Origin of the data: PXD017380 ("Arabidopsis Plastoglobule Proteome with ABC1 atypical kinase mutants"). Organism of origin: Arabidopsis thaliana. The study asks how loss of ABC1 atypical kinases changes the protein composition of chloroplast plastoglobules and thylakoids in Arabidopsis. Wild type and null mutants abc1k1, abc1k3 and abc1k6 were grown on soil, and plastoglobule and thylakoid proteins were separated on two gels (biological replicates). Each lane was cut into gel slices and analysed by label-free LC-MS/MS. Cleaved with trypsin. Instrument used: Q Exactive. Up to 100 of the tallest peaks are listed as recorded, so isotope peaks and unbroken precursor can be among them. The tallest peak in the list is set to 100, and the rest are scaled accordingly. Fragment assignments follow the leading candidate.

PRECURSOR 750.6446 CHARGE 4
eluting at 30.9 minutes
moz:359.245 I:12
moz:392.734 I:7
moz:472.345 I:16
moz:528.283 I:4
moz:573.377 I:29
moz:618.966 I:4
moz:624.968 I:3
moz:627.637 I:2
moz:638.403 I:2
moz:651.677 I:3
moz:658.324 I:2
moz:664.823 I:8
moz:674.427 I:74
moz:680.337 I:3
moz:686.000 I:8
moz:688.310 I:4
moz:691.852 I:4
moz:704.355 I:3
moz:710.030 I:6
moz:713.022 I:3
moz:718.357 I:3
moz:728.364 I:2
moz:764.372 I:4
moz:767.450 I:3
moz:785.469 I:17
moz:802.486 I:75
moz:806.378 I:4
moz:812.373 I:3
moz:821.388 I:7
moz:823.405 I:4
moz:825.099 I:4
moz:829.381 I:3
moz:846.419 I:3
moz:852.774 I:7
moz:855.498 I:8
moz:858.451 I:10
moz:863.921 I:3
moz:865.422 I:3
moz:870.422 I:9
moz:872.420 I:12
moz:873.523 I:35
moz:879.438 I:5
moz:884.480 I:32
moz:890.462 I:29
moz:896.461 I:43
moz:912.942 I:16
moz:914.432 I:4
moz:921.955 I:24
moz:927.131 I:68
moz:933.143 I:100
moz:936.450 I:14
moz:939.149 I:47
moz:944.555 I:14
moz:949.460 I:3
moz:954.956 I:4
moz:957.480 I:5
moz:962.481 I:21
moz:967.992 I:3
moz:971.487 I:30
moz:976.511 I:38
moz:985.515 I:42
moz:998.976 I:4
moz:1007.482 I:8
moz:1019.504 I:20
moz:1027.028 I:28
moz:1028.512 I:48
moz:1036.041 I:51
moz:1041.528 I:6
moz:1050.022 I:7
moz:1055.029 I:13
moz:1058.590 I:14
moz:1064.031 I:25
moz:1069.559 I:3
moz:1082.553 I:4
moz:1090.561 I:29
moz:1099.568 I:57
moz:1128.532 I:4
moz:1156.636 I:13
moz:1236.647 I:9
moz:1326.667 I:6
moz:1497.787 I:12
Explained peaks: y3 +LAR at 359.25, y5 +TL at 573.38, y6 +T at 674.43, y7 +Q at 802.49, y8 +A at 873.52, y9 +A at 944.56, y10 +N at 1058.59, y14 at 1497.79, y17 2+ +GGR at 884.48, y18 2+ +W(+15.99) at 985.52, y19 2+ +T at 1036.04, y21 2+ +LK at 1156.64, y22 2+ +C(+57.02) at 1236.65, y23 3+ +T at 858.45, y24 3+ +N at 896.46, y25 3+ +Q at 939.15, b5 at 528.28, b6 +C(+57.02) at 688.31, b16 2+ at 921.96, b17 2+ +V at 971.49, b18 2+ +N at 1028.51, b18 3+ at 686.00, b19 2+ +A at 1064.03, b20 2+ +A at 1099.57, y7-NH3 at 785.47, y7-H2O 2+ at 392.73, y8-H2O at 855.50, y18-H2O 2+ at 976.51, y19-H2O 2+ at 1027.03, b12-H2O 2+ at 664.82, b16-H2O 2+ at 912.94, b17-H2O 2+ at 962.48, b18-H2O 2+ at 1019.50, b19-H2O 2+ at 1055.03, b20-H2O 2+ at 1090.56
Call: ALQNTC(+57.02)LKTW(+15.99)GGRPENVNAAQTTLLAR
How sure: very likely
Mods: carbamidomethylation on C6 and oxidation on W10; Chemical formula: C127H211N41O41S; Calculated mass: 2998.5407 Da; Mass error: +2.9 ppm; Explained intensity: 70%; Bonds covered: 17 of 26; Species: Arabidopsis thaliana; Neutral mass: 2998.549 Da; Residues whose order the peaks leave open: A1-L2, L7-K8, G11-R13, P14-N16, T23-L24, L25-R27